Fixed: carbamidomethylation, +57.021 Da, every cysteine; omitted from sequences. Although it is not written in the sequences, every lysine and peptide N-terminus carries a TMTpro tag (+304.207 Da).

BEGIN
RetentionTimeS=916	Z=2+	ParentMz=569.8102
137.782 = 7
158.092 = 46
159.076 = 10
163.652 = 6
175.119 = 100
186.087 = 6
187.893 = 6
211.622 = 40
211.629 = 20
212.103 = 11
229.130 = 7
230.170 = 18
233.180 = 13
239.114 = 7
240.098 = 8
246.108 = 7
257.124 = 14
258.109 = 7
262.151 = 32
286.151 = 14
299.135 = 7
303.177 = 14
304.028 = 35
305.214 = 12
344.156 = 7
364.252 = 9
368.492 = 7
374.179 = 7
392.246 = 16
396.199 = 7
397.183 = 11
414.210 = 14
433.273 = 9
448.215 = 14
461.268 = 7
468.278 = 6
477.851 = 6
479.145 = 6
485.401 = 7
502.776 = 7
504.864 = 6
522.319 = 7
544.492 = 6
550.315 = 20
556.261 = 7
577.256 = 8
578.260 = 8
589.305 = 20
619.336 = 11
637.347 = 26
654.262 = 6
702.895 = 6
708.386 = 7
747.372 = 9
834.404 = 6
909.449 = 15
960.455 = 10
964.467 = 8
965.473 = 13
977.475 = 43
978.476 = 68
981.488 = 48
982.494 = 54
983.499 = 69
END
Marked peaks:
* 175.12 = y1
* 303.18 = y3
* 589.31 = y6
* 747.37 = y8
* 392.25 = b1
* 550.32 = b3
* 637.35 = b4
* 708.39 = b5
* 158.09 = y1-NH3
* 229.13 = y2-NH3
* 286.15 = y3-NH3
* 414.21 = y4-NH3
* 461.27 = b2-H2O
* 619.34 = b4-H2O
* 364.25 = a1
* 522.32 = a3
* 246.11 = internal-SAS
* 257.12 = internal-AQG
* 344.16 = internal-SAQG
* 305.21 = intact tag
Proposed peptide: SSASAQGAR 0.99
Chemical formula: C39[13C]7H80N14[15N]2O17
Mass error: -0.4 ppm
Backbone bonds with an ion: 6 of 8
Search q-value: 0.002
Residues whose order the peaks leave open: S2-A3, G7-A8

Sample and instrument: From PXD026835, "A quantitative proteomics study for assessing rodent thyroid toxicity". The sample was obtained from Rattus norvegicus. The sample: strain: Wistar (RjHan:WI), male; material: liver; fraction: 2. The sample was digested using trypsin. Spectra were recorded on Q Exactive HF using HCD fragmentation.